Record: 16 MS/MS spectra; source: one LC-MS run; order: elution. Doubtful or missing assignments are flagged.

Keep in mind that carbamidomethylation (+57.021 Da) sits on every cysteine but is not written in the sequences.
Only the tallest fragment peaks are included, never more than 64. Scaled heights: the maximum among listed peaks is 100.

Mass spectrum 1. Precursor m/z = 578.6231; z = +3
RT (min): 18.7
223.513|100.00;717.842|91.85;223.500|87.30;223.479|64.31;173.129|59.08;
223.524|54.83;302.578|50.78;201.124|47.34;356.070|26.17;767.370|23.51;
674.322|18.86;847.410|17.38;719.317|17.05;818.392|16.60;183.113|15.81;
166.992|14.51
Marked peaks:
173.129 → a2
183.113 → b2-H2O
201.124 → b2
674.322 → y12++
717.842 → y13++
719.317 → y6
767.370 → y14++
847.410 → y7
Candidate: VTVSGEADKKQEEGEK (confidence 90%)

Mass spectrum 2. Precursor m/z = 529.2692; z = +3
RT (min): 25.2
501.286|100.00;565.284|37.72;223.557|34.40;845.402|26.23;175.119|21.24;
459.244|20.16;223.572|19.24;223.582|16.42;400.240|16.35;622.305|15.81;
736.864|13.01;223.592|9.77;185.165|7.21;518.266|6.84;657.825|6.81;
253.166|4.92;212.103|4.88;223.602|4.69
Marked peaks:
175.119 → y1
459.244 → y7++
565.284 → y9++
622.305 → y10++
657.825 → y11++
736.864 → y13++
Candidate: LGTANPDVDDEKRR (confidence 90%)

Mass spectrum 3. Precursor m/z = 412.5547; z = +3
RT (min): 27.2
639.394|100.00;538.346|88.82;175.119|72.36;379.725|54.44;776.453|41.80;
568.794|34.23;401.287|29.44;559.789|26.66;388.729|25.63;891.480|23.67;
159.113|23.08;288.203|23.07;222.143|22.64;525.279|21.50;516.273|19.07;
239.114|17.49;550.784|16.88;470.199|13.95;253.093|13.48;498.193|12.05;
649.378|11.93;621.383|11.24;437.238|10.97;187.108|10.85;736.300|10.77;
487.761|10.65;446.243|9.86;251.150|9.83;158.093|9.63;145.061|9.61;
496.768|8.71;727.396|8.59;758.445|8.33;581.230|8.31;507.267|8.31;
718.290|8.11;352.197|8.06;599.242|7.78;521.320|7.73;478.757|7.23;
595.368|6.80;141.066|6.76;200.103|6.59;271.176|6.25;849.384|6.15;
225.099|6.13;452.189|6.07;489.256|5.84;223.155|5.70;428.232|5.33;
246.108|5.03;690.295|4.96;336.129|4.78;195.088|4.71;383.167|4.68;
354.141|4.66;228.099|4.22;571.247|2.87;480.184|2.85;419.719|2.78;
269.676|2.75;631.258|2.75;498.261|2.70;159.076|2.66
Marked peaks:
141.066 → GT-H2O internal
145.061 → SG internal
158.093 → y1-NH3
159.076 → GT internal
159.113 → a2
175.119 → y1
187.108 → b2
223.155 → HI-CO internal
225.099 → DH-CO internal
228.099 → SGT-H2O internal
239.114 → HT internal
246.108 → SGT internal
251.150 → HI internal
253.093 → DH internal
269.676 → y4++
271.176 → y2-NH3
288.203 → y2
336.129 → TDH-H2O internal
352.197 → THI internal
354.141 → TDH internal
379.725 → y6-H2O++
388.729 → y6++
401.287 → y3
437.238 → y7-H2O++
446.243 → y7++
487.761 → y8-H2O++
489.256 → HTHI internal
496.768 → y8++
516.273 → y9-H2O++
521.320 → y4-NH3
525.279 → y9++
538.346 → y4
559.789 → y10-H2O++
568.794 → y10++
621.383 → y5-H2O
639.394 → y5
758.445 → y6-H2O
776.453 → y6
891.480 → y7
Candidate: VSGTDHTHILR (confidence 99%)

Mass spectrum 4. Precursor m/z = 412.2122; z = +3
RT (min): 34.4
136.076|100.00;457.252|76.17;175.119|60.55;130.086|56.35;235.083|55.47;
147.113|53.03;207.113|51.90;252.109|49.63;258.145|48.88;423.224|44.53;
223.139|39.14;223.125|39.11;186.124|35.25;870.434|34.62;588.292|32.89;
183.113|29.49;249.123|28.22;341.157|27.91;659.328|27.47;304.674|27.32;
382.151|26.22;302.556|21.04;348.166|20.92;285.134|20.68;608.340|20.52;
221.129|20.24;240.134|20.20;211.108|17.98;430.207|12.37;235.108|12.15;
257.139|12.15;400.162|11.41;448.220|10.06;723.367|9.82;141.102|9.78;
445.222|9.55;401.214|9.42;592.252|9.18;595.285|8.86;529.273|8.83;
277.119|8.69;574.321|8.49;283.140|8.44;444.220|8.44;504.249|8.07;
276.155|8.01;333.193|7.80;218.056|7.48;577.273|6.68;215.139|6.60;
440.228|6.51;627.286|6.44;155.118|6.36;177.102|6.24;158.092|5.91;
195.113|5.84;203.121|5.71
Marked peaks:
130.086 → y1-NH3
147.113 → y1
211.108 → b2-NH3
258.145 → y2-H2O
276.155 → y2
304.674 → y5++
333.193 → GKF internal
348.166 → b3-NH3
400.162 → HFD internal
423.224 → y3
448.220 → FDGK internal
504.249 → y8++
608.340 → y5
627.286 → b5
723.367 → y6
870.434 → y7
Candidate: LNHFDGKFEK (confidence 99%)

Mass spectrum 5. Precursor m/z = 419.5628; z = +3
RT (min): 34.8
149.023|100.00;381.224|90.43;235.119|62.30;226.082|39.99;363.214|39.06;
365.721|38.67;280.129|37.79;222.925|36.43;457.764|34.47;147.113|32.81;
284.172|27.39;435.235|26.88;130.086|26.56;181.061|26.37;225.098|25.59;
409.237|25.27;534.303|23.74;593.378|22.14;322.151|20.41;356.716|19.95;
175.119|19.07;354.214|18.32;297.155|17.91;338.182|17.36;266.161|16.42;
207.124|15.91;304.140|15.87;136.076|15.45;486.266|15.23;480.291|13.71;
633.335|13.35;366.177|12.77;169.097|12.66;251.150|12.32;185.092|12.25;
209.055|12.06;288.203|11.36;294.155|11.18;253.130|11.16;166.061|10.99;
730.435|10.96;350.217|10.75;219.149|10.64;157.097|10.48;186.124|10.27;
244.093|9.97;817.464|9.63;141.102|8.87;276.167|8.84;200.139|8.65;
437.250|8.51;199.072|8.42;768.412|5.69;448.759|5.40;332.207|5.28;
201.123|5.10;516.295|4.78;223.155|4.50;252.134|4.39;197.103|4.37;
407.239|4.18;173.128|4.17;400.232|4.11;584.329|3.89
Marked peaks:
130.086 → y1-NH3
147.113 → y1
226.082 → b2-H2O
244.093 → b2
266.161 → y2-H2O
284.172 → y2
304.140 → PSH-H2O internal
322.151 → PSH internal
338.182 → SHL internal
350.217 → HLV internal
363.214 → y3-H2O
365.721 → y6++
381.224 → y3
400.232 → y7-H2O++
409.237 → y7++
435.235 → PSHL internal
437.250 → SHLV internal
448.759 → y8-H2O++
457.764 → y8++
480.291 → y4
534.303 → PSHLV internal
593.378 → y5
730.435 → y6
817.464 → y7
Candidate: ENVPSHLVPHK (confidence 99%)

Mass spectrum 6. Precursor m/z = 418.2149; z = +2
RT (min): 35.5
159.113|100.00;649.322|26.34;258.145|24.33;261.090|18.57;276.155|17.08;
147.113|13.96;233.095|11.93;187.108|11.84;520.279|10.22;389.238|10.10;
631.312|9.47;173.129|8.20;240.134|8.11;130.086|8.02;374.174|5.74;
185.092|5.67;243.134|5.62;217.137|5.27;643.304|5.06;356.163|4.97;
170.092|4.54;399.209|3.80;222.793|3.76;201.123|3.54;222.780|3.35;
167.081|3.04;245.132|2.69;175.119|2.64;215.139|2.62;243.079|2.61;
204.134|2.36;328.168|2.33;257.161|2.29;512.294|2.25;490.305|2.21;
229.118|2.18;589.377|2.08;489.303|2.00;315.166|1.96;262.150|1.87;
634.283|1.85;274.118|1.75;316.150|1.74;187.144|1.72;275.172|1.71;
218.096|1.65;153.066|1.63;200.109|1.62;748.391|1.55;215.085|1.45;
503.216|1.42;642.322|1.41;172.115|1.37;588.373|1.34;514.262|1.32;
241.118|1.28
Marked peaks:
130.086 → y1-NH3
147.113 → y1
159.113 → a2
187.108 → b2
201.123 → VE-CO internal
215.139 → IE-CO internal
217.137 → MI-CO internal
229.118 → VE internal
233.095 → EM-CO internal
243.079 → EM-H2O internal
243.134 → IE internal
245.132 → MI internal
258.145 → y2-H2O
261.090 → EM internal
276.155 → y2
316.150 → b3
356.163 → EMI-H2O internal
374.174 → EMI internal
389.238 → y3
503.216 → EMIE internal
520.279 → y4
631.312 → y5-H2O
649.322 → y5
748.391 → y6
Candidate: SVEMIEK (confidence 65%); else SVEMLEK (confidence 30%)
Mass alone cannot separate the I and L versions.

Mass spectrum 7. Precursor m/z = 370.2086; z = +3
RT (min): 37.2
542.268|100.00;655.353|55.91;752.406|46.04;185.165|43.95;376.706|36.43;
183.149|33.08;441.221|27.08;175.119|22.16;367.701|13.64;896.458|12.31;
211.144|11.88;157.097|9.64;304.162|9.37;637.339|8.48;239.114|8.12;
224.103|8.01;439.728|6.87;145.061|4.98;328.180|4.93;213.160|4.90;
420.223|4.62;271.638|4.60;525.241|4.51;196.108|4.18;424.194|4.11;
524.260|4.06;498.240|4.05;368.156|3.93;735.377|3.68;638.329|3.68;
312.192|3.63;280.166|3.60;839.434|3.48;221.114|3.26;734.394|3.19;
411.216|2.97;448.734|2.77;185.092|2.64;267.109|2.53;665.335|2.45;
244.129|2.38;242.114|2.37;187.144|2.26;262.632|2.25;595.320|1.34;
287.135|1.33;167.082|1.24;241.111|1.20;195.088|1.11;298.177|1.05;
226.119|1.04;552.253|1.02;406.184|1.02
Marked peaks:
145.061 → GS internal
157.097 → VG internal
167.082 → SP-H2O internal
175.119 → y1
183.149 → PL-CO internal
185.092 → SP internal
185.165 → a2
211.144 → PL internal
213.160 → b2
221.114 → y3++
224.103 → GSP-H2O internal
226.119 → VGS-H2O internal
239.114 → TH internal
242.114 → GSP internal
244.129 → VGS internal
262.632 → y4-H2O++
267.109 → HE internal
271.638 → y4++
280.166 → SPL-H2O internal
287.135 → y2-NH3
298.177 → SPL internal
304.162 → y2
312.192 → PLT internal
328.180 → y5++
367.701 → y6-H2O++
368.156 → THE internal
376.706 → y6++
411.216 → y7-H2O++
420.223 → y7++
424.194 → y3-NH3
439.728 → y8-H2O++
441.221 → y3
448.734 → y8++
524.260 → y4-H2O
525.241 → y4-NH3
542.268 → y4
637.339 → y5-H2O
638.329 → y5-NH3
655.353 → y5
734.394 → y6-H2O
735.377 → y6-NH3
752.406 → y6
839.434 → y7
896.458 → y8
Candidate: LVGSPLTHER (confidence 99%)

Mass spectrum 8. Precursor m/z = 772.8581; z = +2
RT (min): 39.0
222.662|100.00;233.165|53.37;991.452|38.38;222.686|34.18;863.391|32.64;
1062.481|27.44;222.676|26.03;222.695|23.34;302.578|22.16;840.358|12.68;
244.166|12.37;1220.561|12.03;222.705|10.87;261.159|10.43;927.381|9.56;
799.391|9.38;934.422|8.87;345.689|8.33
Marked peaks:
233.165 → a2
244.166 → y2
261.159 → b2
840.358 → y7
863.391 → y8-CH4SO
927.381 → y8
991.452 → y10-CH4SO
1220.561 → y13-CH4SO
Candidate: FLGTAGASSTM[Oxidation]M[Oxidation]NPK (confidence 90%)

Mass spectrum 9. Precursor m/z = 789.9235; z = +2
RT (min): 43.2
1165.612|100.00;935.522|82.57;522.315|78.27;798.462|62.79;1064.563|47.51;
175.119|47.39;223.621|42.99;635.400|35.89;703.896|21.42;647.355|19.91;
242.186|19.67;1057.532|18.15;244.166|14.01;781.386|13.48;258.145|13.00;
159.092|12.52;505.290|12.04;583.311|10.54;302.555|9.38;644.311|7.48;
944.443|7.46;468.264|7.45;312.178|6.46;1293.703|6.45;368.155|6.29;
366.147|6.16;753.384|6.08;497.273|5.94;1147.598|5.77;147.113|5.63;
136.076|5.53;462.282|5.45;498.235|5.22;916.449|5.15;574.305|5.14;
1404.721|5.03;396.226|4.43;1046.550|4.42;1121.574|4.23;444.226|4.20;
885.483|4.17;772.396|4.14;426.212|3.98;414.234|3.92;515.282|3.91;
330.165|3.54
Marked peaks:
136.076 → immonium Y
175.119 → y1
242.186 → LK internal
258.145 → a3
312.178 → y2
368.155 → TEH internal
396.226 → b4-H2O
414.234 → b4
468.264 → y7++
497.273 → b5-H2O
505.290 → y4-NH3
515.282 → b5
522.315 → y4
574.305 → y9-H2O++
583.311 → y9++
635.400 → y5
647.355 → y10++
703.896 → y11++
753.384 → a7
781.386 → b7
798.462 → y6
916.449 → a8
935.522 → y7
944.443 → b8
1046.550 → y8-H2O
1057.532 → b9
1064.563 → y8
1147.598 → y9-H2O
1165.612 → y9
1293.703 → y10
1404.721 → b12
Candidate: GDLKTEHYLPIHR (confidence 99%)

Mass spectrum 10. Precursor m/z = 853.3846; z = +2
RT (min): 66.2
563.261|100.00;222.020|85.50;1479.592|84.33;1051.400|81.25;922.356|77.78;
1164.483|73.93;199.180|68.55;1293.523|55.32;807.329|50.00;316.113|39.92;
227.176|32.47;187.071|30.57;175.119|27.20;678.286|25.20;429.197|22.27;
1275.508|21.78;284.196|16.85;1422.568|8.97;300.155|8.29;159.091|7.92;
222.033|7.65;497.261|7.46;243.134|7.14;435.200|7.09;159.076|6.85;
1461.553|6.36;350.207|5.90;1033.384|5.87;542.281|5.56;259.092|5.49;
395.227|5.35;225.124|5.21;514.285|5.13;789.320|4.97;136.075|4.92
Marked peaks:
159.076 → GE-CO internal
175.119 → y1
187.071 → GE internal
199.180 → a2
225.124 → EL-H2O internal
227.176 → b2
243.134 → EL internal
259.092 → EE internal
284.196 → b3
300.155 → LGE internal
316.113 → GEE internal
395.227 → b4-H2O
429.197 → LGEE internal
435.200 → y3
514.285 → a5
542.281 → b5
563.261 → y5
678.286 → y6
789.320 → y7-H2O
807.329 → y7
922.356 → y8
1033.384 → y9-H2O
1051.400 → y9
1164.483 → y10
1275.508 → y11-H2O
1293.523 → y11
1422.568 → y12
1479.592 → y13
Candidate: ILGEELEDEDGAMER (confidence 99%)

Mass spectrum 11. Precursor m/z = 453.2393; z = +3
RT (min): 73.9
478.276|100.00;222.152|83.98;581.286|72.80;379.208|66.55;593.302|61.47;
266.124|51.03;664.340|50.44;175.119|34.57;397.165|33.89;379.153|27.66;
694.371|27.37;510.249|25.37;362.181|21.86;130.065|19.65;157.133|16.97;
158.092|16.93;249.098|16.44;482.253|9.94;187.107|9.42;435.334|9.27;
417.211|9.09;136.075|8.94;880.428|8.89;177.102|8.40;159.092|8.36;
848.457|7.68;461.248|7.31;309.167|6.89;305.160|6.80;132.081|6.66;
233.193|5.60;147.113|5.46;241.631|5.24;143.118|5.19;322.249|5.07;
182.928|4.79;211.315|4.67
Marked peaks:
158.092 → y1-NH3
175.119 → y1
249.098 → b2-NH3
266.124 → b2
305.160 → y2-NH3
362.181 → y3-NH3
379.153 → b3-H2O
379.208 → y3
397.165 → b3
461.248 → y4-NH3
478.276 → y4
482.253 → a4
510.249 → b4
581.286 → b5
593.302 → y5
664.340 → y6
694.371 → b6
848.457 → y8
880.428 → b8
Candidate: HQMIALADVGFR (confidence 99%)

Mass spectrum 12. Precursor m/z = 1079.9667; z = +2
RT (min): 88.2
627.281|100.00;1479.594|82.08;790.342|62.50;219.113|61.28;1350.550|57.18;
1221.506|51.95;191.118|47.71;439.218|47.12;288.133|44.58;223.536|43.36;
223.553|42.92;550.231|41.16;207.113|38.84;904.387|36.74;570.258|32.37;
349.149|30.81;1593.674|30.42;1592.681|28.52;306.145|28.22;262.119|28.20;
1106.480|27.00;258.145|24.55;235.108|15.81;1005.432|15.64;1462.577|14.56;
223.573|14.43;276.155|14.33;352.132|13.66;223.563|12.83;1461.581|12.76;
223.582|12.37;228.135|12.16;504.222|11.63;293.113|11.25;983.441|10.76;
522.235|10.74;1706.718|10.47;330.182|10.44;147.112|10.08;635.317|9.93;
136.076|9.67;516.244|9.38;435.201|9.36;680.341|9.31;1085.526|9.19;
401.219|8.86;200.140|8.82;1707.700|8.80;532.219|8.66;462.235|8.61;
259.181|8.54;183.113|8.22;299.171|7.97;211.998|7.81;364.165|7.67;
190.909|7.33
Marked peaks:
136.076 → immonium Y
147.112 → y1
191.118 → a2
200.140 → NL-CO internal
207.113 → FS-CO internal
219.113 → b2
228.135 → NL internal
235.108 → FS internal
258.145 → y2-H2O
262.119 → FN internal
276.155 → y2
288.133 → b3-H2O
293.113 → YE internal
306.145 → b3
349.149 → SFN internal
352.132 → YGM internal
435.201 → b4-H2O
439.218 → y3
462.235 → SFNL internal
550.231 → b5-NH3
570.258 → y4
627.281 → y5
680.341 → b6
790.342 → y6
904.387 → y7
1005.432 → y8
1106.480 → y9
1221.506 → y10
1350.550 → y11
1461.581 → y12-H2O
1462.577 → y12-NH3
1479.594 → y12
1592.681 → y13
1593.674 → y13 M+1
1706.718 → y14
Candidate: AFSFNLEEDTTNYGMYEK (confidence 99%)

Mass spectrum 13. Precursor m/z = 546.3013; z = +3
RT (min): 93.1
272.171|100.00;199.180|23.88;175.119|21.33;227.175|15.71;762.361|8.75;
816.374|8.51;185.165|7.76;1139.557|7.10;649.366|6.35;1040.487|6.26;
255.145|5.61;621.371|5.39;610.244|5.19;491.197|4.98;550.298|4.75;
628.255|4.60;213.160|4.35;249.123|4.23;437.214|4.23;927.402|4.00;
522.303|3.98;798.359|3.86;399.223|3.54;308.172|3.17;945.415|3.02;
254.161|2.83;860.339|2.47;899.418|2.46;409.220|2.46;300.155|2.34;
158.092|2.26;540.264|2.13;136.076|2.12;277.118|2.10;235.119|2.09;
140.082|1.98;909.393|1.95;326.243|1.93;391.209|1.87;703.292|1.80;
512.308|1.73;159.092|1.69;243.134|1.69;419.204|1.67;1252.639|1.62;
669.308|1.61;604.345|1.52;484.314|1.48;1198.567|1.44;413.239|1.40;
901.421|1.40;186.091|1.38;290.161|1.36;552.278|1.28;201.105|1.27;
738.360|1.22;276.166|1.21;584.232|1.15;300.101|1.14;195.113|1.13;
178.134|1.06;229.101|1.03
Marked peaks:
158.092 → y1-NH3
175.119 → y1
185.165 → LV-CO internal
199.180 → a2
201.105 → PM-CO internal
213.160 → LV internal
227.175 → b2
229.101 → PM internal
235.119 → HP internal
243.134 → IE internal
254.161 → y2-H2O
255.145 → y2-NH3
272.171 → y2
300.155 → IEG internal
308.172 → GLH internal
326.243 → b3
399.223 → VIEG internal
413.239 → IEGL internal
437.214 → EGLH internal
491.197 → PMFD internal
762.361 → y6
899.418 → y7
1198.567 → y10
Candidate: ILVIEGLHPMFDPR (confidence 99%)

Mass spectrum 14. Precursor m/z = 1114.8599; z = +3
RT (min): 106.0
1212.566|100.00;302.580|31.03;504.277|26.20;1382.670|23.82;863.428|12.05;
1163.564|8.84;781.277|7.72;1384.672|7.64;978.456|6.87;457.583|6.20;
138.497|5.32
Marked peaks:
504.277 → y4
863.428 → y7
978.456 → y8
1163.564 → y20++
1212.566 → y10
1382.670 → y12
Candidate: IKDACENWGFFELVNHGIPHDLMDTVER (confidence 60%)

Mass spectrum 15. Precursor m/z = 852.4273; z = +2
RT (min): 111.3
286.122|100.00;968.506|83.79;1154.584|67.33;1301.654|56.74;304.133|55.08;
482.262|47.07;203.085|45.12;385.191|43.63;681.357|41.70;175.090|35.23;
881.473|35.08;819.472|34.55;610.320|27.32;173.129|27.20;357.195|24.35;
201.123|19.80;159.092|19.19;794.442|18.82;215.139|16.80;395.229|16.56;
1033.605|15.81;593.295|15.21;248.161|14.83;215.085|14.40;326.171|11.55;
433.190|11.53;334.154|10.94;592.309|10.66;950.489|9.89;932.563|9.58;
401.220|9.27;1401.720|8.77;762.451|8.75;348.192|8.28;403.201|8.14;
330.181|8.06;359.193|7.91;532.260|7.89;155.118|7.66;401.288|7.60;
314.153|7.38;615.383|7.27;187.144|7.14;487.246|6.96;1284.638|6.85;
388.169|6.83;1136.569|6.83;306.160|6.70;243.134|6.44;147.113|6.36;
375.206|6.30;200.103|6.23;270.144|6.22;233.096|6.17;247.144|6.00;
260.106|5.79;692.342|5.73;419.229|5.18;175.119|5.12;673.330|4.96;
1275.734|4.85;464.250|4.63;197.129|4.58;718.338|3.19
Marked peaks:
147.113 → y1
159.092 → immonium W
173.129 → TV-CO internal
175.090 → a2
200.103 → AQ internal
201.123 → TV internal
203.085 → b2
215.085 → MT-H2O internal
233.096 → MT internal
247.144 → VF internal
248.161 → y2
286.122 → b3-H2O
304.133 → b3
306.160 → FW-CO internal
330.181 → TVF-H2O internal
334.154 → FW internal
348.192 → TVF internal
359.193 → SSLA internal
375.206 → a4
385.191 → b4-H2O
395.229 → y3
403.201 → b4
464.250 → y4-H2O
482.262 → y4
532.260 → b5-H2O
592.309 → y5-H2O
593.295 → y5-NH3
610.320 → y5
681.357 → y6
718.338 → b6-H2O
794.442 → y7
881.473 → y8
950.489 → y9-H2O
968.506 → y9
1136.569 → y10-H2O
1154.584 → y10
1284.638 → y11-NH3
1301.654 → y11
Candidate: AMTVFWSSLAQSFTK (confidence 99%)

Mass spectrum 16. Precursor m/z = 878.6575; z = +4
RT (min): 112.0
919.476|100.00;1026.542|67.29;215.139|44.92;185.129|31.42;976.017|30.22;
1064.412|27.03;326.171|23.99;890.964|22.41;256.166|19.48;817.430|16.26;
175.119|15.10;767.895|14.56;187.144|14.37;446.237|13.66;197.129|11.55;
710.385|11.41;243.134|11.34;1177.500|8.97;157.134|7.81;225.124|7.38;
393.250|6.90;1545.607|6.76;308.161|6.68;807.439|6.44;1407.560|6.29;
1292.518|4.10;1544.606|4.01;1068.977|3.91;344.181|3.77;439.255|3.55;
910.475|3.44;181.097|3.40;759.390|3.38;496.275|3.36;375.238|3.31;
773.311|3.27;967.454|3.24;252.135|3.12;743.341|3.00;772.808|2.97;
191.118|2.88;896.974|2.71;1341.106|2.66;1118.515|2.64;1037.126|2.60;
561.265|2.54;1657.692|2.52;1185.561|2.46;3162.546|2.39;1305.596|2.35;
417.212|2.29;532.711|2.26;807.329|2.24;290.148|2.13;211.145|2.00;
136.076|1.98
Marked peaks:
157.134 → a2
175.119 → y1
185.129 → b2
256.166 → b3
290.148 → AAF internal
326.171 → DLP internal
417.212 → AFPT internal
446.237 → y4
532.711 → y9++
561.265 → y5
772.808 → y13++
773.311 → y13++ M+1
807.329 → y7
1037.126 → y28+++
1064.412 → y9
1068.977 → y19++
1118.515 → y20++
1177.500 → y10
1292.518 → y11
1407.560 → y12
1544.606 → y13
1545.607 → y13 M+1
1657.692 → y14
Candidate: LAAFPTACALEMVHAASLIHDDLPCMDDSPSR (confidence 90%)

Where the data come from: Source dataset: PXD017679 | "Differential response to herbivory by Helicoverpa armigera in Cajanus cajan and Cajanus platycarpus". Derived from Cajanus cajan. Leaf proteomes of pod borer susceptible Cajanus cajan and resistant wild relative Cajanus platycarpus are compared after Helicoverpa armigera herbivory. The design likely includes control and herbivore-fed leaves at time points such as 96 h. Leaf protein extraction, FASP digestion with trypsin, C18 stage-tip cleanup, LC-MS/MS on Q Exactive HF. Experimental condition: material: leaf. The protease here was trypsin. The mass spectrometer was Q Exactive HF.